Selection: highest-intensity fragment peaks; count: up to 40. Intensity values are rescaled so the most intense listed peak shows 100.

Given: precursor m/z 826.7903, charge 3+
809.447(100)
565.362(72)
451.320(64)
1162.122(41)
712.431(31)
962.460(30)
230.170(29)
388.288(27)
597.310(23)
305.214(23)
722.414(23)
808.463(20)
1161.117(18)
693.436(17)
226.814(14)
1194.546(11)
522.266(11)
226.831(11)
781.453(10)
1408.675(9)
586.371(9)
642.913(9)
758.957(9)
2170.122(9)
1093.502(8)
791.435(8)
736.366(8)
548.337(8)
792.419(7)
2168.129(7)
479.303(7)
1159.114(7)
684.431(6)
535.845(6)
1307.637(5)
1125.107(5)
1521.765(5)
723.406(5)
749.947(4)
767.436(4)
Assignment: [TMTpro]-GYK[TMTpro]LTLTMPETMSIER
Match confidence: fairly confident, 90%
Lower-ranked matches: -
Modified residues: a TMTpro tag on the N-terminus and a TMTpro tag on K3
Elemental formula: C97[13C]14H186N22[15N]4O32S2
Calculated mass: 2477.3519 Da
Matched intensity: 23%
Backbone bonds with an ion: 7 of 15
Observed mass: 2477.349 Da
Order taken from the database: G1-K3, P9-E10, T11-R16
Assignments:
cleaved tag: 305.214
b3++: 479.303
b4++: 535.845
b5++: 586.371
b6++: 642.913
b7-H2O++: 684.431
b7++: 693.436
y6: 736.366
b8-H2O++: 749.947
b8++: 758.957
y8: 962.460
y9: 1093.502
y10: 1194.546
y11: 1307.637
y12: 1408.675
y13: 1521.765

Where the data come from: Proteins were cut into peptides with trypsin. Spectrometer: Orbitrap Fusion Lumos.